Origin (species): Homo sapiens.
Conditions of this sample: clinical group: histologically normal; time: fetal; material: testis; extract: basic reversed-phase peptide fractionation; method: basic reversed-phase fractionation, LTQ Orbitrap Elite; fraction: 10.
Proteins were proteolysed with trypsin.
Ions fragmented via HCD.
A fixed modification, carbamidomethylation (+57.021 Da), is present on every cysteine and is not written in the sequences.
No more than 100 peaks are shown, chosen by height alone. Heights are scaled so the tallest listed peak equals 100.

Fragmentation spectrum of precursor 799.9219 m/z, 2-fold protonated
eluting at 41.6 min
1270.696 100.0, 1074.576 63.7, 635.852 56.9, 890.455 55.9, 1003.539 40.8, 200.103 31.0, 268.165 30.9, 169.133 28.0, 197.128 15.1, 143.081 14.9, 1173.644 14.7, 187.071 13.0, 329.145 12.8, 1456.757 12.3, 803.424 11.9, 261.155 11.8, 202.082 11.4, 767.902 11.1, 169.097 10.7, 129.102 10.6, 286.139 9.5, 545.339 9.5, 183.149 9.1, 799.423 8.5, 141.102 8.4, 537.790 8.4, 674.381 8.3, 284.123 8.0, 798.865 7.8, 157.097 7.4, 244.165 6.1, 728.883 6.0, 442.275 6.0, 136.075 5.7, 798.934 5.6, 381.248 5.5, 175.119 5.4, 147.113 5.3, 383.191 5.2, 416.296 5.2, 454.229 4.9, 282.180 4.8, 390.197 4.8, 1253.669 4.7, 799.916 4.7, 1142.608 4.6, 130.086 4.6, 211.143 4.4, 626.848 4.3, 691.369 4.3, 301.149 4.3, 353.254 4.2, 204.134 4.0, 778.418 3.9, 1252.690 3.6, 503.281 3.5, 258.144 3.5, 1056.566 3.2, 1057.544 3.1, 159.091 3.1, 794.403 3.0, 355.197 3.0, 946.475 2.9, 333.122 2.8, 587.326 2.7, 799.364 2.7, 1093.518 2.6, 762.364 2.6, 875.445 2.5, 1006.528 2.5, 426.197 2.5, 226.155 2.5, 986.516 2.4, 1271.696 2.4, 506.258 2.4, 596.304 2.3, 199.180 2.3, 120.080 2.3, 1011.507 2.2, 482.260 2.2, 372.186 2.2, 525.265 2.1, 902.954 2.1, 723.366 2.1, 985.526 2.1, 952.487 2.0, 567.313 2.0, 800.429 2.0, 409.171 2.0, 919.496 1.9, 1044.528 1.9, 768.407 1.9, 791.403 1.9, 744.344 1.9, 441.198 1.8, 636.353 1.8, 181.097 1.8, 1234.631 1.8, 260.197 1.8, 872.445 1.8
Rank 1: [Carbamyl]-VGEPVALSEEERLK
Reliability: 99%
PTMs: carbamylation on the N-terminus
Monoisotopic mass: 1597.8312 Da
Precursor error: -1.2 ppm
Matched intensity: 73%
Source protein: Splicing factor 3B subunit 2 (SF3B2, Q13435)
Observed mass: 1597.829 Da
Labelled peaks: 129.102 y1-H2O, 130.086 y1-NH3, 143.081 b1, 147.113 y1, 169.133 int(PV-CO), 187.071 int(GE), 197.128 int(PV), 200.103 b2, 260.197 y2, 268.165 int(PVA), 284.123 int(GEP), 301.149 a3, 329.145 b3, 381.248 int(PVAL), 383.191 int(GEPV), 416.296 y3, 426.197 b4, 525.265 b5, 537.790 y9++, 545.339 y4, 587.326 y10++, 596.304 b6, 626.848 y11-H2O++, 635.852 y11++, 636.353 y11++ 13C, 674.381 y5, 691.369 b7-H2O, 728.883 y13++, 791.403 parent-NH3++, 799.916 parent++, 803.424 y6, 872.445 y7-H2O, 890.455 y7, 985.526 y8-H2O, 986.516 y8-NH3, 1003.539 y8, 1056.566 y9-H2O, 1057.544 y9-NH3, 1074.576 y9, 1173.644 y10, 1252.690 y11-H2O, 1253.669 y11-NH3, 1270.696 y11, 1271.696 y11 13C, 1456.757 y13